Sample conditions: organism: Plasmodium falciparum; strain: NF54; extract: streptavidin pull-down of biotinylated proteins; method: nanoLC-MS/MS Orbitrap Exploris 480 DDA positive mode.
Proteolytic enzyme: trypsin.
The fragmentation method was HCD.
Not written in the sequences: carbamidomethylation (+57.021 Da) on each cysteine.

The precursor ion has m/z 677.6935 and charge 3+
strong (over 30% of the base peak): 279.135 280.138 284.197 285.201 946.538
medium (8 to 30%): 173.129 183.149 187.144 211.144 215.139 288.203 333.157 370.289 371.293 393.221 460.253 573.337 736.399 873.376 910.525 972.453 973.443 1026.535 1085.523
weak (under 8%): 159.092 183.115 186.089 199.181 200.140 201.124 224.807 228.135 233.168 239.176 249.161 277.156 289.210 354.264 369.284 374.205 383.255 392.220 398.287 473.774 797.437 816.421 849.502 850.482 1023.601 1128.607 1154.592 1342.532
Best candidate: IYNHDTEVLPIYLGDLR [high]
Calculated monoisotopic mass: 2030.0473 Da | Precursor error: +5.6 ppm | Backbone bonds with an ion: 8 of 16 | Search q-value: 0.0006 | Measured neutral mass: 2030.059 Da | Order taken from the database: I1-Y2, N3-E7, P10-I11, G14-D15, L16-R17
Fragment matches: {"946.538": "y8", "736.399": "y6", "288.203": "y2", "972.453": "b8", "873.376": "b7", "1085.523": "b9", "573.337": "y5", "460.253": "y4", "473.774": "y8^2", "249.161": "a2", "277.156": "b2"}